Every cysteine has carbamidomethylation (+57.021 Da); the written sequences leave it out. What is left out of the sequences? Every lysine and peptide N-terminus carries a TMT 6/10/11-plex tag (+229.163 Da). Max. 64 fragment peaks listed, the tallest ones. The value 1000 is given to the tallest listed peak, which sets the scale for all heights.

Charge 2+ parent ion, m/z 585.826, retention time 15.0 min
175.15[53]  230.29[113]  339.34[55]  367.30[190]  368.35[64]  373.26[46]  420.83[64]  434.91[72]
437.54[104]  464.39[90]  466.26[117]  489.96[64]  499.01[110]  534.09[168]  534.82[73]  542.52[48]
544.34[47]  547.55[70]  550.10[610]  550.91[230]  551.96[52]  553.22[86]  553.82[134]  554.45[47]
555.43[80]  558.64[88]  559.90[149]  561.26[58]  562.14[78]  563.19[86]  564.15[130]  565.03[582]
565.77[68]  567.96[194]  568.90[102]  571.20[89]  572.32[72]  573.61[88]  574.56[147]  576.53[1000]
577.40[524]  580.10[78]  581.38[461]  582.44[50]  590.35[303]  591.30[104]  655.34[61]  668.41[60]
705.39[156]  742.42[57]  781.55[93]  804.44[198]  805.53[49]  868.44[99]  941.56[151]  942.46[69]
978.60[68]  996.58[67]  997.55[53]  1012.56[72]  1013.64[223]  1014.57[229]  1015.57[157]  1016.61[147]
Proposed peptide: HVDSLSQR
P(correct): 0.99
Modifications: only the fixed ones
Molecular formula: C46[13C]4H84N15[15N]O16
Backbone bonds with an ion: 7 of 7
Ion assignments: y1 = 175.15, y5 = 590.35, y6 = 705.39, y7 = 804.44, b1 = 367.30, b2 = 466.26, b3 = 581.38, b4 = 668.41, b5 = 781.55, b6 = 868.44, b7 = 996.58, b7^2+ = 499.01, y3-NH3 = 373.26, b7-H2O = 978.60, a1 = 339.34, a3 = 553.22, precursor-H2O^2+ = 576.53, b1 iso1 = 368.35, b3 iso1 = 582.44, y5 iso1 = 591.30, y7 iso1 = 805.53, b7 iso1 = 997.55

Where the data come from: Taxonomy: Homo sapiens. The sample: material: GFP-trap pulldown from cultured cells; treatment: GFP-trap pull-down; method: TMT 10plex, high-pH fractionated, SPS-MS3, Proteome Discoverer result file. Proteins were cut into peptides with trypsin. Precursor fragmentation: CID. Fragment m/z values are accurate only to about 0.5.